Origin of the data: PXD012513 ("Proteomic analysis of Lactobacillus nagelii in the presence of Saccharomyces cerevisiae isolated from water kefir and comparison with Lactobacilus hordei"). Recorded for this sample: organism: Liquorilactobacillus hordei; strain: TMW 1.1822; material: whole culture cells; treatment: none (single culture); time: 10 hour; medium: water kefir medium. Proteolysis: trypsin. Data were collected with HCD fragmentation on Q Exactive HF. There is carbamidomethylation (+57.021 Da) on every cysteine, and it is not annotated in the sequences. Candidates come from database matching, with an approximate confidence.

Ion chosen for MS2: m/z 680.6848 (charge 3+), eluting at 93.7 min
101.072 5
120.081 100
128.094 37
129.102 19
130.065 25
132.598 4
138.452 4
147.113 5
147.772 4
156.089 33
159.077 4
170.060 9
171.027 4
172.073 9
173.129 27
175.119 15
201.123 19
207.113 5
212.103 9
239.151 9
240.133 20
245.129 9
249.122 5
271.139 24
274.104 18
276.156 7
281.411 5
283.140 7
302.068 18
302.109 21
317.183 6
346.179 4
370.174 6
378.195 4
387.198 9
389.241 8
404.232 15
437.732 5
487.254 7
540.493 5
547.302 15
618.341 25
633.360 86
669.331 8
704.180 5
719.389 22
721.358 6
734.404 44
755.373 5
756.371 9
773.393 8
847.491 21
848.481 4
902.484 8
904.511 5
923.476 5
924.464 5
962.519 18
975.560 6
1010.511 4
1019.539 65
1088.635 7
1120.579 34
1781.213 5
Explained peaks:
147.113 y1 +K
276.156 y2 +E
389.241 y3 +I
633.360 y5 +PF
317.183 y5++
734.404 y6 +T
847.491 y7 +L
962.519 y8 +D
1019.539 y9 +G
1120.579 y10 +T
404.232 b3 +QKF
773.393 b7
387.198 b7++
129.102 y1-H2O
239.151 b2-H2O
240.133 b2-NH3
120.081 b2-H2O++
669.331 b6-NH3
755.373 b7-H2O
756.371 b7-NH3
378.195 b7-H2O++
101.072 a1
159.077 int. AS
212.103 int. PN
245.129 int. FP
249.122 int. FT
274.104 int. TGD
283.140 int. PNA
370.174 int. PNAS
487.254 int. PFIE
Ranking: {"QKFPNASFTGDLTPFIEK": "99%"}
Formula: C95H142N22O28; Calculated mass: 2039.0364 Da; Mass error: -1.9 ppm; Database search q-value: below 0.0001; Protein: Peptidase M24 family protein (BSQ49_08325, A0A3Q8CCN5); Species: Liquorilactobacillus hordei; Order not shown by the fragments: Q1-F3, P4-S7, P14-F15